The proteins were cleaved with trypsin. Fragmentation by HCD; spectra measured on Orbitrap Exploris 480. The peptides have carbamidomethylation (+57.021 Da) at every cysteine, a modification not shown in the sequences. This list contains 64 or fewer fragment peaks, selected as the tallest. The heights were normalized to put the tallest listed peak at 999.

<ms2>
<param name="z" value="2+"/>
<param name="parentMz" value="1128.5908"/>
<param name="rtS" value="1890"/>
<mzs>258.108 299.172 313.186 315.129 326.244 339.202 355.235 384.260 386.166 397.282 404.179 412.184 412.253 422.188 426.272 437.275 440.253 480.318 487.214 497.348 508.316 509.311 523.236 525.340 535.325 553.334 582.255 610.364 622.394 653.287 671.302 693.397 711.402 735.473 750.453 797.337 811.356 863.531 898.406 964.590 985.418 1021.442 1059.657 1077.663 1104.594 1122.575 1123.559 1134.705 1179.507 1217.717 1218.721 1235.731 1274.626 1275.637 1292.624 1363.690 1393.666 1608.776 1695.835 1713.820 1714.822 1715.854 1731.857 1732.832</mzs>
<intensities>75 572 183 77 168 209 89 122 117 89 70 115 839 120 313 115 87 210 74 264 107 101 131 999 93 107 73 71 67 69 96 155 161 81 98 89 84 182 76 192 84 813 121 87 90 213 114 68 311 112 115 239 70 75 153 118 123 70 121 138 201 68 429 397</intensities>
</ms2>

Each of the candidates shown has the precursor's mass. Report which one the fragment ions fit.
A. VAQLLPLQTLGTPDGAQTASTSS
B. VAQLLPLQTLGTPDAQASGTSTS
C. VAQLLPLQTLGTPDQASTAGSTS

Best fit: C
How many b and y ions does each candidate match? 14 for A, 14 for B and 16 for C.

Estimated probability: 0.99
Identified fragments: b5 at 525.340; b4 at 412.253; y11 at 1021.442; b3 at 299.172; y18 at 1731.857; internal AQLL at 426.272; y13 at 1179.507; a5 at 497.348; b12 at 1235.731; internal PLQ at 339.202; y18-NH3 at 1714.822; b9 at 964.590; internal AQL at 313.186; b8 at 863.531; y18-H2O at 1713.820; y6 at 523.236; y15 at 1393.666; a4 at 384.260; b10-H2O at 1059.657; y5 at 422.188; b12-NH3 at 1218.721; internal PDQA at 412.184; b12-H2O at 1217.717; b5-NH3 at 508.316; internal PLQTL at 553.334; internal QLL at 355.235; internal PLQT at 440.253; b10 at 1077.663; b7 at 735.473; internal DQA at 315.129; y5-H2O at 404.179; b11 at 1134.705; b6 at 622.394